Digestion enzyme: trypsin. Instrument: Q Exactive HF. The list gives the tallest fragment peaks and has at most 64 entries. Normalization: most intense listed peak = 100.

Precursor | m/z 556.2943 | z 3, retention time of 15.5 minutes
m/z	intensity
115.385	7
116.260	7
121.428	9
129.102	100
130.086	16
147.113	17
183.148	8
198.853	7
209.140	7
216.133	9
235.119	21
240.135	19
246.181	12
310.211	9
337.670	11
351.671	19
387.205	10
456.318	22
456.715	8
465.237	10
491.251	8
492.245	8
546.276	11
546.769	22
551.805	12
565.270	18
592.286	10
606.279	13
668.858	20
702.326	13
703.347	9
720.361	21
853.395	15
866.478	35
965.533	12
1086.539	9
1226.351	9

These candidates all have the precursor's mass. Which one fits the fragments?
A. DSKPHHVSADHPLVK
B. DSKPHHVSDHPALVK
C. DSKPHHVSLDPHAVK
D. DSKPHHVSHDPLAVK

Selected: A, DSKPHHVSADHPLVK. Totals of matched b and y ions: 11 for A, 9 for B, 9 for C and 9 for D.

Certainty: firm, 99%
Annotated peaks:
y1-H2O: 129.102
y1-NH3: 130.086
y1: 147.113
y2: 246.181
int(PLV): 310.211
b6^2+: 351.671
y4: 456.318
y10^2+: 551.805
b5: 565.270
b11^2+: 606.279
y12^2+: 668.858
b6: 702.326
y8: 866.478
y9: 965.533